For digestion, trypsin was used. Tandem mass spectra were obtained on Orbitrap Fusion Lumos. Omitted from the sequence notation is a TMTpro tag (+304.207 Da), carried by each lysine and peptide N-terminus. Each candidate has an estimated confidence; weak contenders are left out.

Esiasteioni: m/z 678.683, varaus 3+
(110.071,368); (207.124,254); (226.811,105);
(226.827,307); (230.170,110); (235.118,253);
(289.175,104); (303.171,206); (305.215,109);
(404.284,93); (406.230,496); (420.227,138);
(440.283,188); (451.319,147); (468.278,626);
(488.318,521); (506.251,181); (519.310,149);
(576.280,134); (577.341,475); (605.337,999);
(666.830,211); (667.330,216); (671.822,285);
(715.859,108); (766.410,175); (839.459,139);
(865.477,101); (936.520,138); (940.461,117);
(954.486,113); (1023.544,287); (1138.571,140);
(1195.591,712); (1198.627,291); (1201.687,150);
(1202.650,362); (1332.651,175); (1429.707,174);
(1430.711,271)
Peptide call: YHPHGDSAVYDTIVR, probability 99%
Modified residues: only the fixed ones | Chemical formula: C85[13C]7H137N23[15N]2O27 | Explained intensity: 70% | Measured neutral mass: 2033.027 Da | Stretches of unproven order: Y10-D11, T12-R15
Fragment annotation: 605.337 is b2 | 1195.591 is y11 | 468.278 is b1 | 488.318 is y4 | 577.341 is a2 | 110.071 is imm(H) | 1023.544 is y9 | 1430.711 is y13 13C | 207.124 is int(HP-CO) | 235.118 is int(HP) | 667.330 is y12^2 13C | 666.830 is y12^2 | 303.171 is b2^2 | 440.283 is a1 | 506.251 is b6^2 | 1332.651 is y12 | 766.410 is y6 | 1429.707 is y13 | 1138.571 is y10 | 420.227 is b4^2 | 936.520 is y8 | 576.280 is b8-H2O^2 | 305.215 is whole tag | 865.477 is y7